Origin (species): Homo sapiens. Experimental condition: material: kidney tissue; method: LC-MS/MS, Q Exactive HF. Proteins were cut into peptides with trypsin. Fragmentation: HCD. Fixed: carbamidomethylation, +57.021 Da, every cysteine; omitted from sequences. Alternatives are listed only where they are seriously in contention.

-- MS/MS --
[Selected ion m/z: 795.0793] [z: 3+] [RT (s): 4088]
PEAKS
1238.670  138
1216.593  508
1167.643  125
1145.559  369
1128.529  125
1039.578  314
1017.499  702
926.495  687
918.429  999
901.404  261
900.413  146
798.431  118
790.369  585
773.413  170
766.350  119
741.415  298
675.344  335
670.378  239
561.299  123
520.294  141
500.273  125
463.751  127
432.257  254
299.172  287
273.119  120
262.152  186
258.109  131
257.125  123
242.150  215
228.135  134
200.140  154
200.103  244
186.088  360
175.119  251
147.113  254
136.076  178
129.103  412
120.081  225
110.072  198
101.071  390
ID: KELEGLAGQLQAQVQDNEGLSR
Estimated probability: 0.99
Close rivals: none
Chemical formula: C99H167N31O37
Calculated monoisotopic mass: 2382.2139 Da
Intensity explained: 83%
Protein match: Golgin subfamily A member 2 (GOLGA2, Q08379)
Protein positions: 474-495
Organism: Homo sapiens
Measured neutral mass: 2382.216 Da
Order not fixed by the main ion series: K1-E4, G5-L6, G19-L20
Peak identities: imm. Q (101.071); y1 (175.119); int. GQ (186.088); int. QA (200.103); int. QV-28 (200.140); int. QV (228.135); int. QL (242.150); int. AGQ (257.125); y2 (262.152); int. GQL (299.172); y4 (432.257); b9(2+) (463.751); b4 (500.273); b10(2+) (520.294); y5 (561.299); b6 (670.378); y6 (675.344); b7 (741.415); y7 (790.369); b8 (798.431); y8-18 (900.413); y8-17 (901.404); y8 (918.429); b9 (926.495); y9 (1017.499); b10 (1039.578); y10-17 (1128.529); y10 (1145.559); b11 (1167.643); y11 (1216.593); b12 (1238.670)